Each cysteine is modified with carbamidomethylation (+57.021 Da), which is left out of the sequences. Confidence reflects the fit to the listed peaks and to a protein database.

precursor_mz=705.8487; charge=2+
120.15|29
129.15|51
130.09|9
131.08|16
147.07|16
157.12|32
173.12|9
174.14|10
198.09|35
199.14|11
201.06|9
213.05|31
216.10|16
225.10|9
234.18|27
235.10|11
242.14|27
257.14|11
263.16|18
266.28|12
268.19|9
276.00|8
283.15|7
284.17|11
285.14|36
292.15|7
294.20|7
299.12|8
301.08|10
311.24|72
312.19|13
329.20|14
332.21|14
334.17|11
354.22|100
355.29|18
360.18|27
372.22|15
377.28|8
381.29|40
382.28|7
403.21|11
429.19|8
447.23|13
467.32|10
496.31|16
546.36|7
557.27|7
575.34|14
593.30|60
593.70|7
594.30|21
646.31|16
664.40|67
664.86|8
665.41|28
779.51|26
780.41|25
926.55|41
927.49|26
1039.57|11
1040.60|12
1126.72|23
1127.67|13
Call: [+43.0058]-LQSLFDAPDFSK, probable
PTMs: carbamylation on the N-terminus
Chemical formula: C64H95N15O21
Calculated monoisotopic mass: 1409.6827 Da
Intensity explained: 55%
Observed mass: 1409.683 Da
Order not fixed by the main ion series: none
Fragment assignments: 354.22 = b3-H2O; 664.40 = y6; 593.30 = y5; 129.15 = a1; 926.55 = y8; 381.29 = y3; 285.14 = b2; 157.12 = b1; 120.15 = immonium F; 234.18 = y2; 927.49 = y8 isotope; 779.51 = y7; 1126.72 = y10; 147.07 = y1; 646.31 = y6-H2O; 496.31 = y4; 216.10 = y2-H2O; 372.22 = b3; 575.34 = y5-H2O; 1127.67 = y10 isotope; 1039.57 = y9; 257.14 = a2; 467.32 = b4-H2O; 268.19 = b2-NH3; 382.28 = y3 isotope

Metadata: Protease: trypsin. Fragmentation type: HCD. Fragments were measured at unit resolution, so match them within 0.5 m/z.